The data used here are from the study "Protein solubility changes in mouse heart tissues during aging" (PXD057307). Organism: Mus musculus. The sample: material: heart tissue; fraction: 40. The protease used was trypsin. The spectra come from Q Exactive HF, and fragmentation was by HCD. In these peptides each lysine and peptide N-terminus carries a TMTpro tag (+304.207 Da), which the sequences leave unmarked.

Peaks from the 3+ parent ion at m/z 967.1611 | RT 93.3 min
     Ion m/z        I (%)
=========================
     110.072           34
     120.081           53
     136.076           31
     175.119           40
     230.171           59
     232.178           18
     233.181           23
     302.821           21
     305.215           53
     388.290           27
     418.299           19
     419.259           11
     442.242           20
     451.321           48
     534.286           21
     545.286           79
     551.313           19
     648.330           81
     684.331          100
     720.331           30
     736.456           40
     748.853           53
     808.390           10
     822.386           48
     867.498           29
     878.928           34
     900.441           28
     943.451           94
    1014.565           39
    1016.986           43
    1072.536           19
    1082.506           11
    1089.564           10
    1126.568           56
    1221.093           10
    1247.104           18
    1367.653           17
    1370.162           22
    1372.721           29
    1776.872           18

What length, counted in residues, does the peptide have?
The peptide is 19 residues long.

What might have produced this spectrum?
NNDGRIDYDEFLEFMKGVE, 99%

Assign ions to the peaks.
736.46,y4
867.50,y5
1014.57,y6
1126.57,y16^2
419.26,b1
648.33,b3
1089.56,b7
545.29,b7^2
1367.65,b9
684.33,b9^2
748.85,b10^2
822.39,b11^2
878.93,b12^2
943.45,b13^2
1016.99,b14^2
1082.51,b15^2
1072.54,b7-17
442.24,int. DGRI
120.08,imm. F
136.08,imm. Y
305.22,cleaved tag

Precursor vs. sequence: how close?
Calculated m/z: 967.1524; error: +8.9 ppm.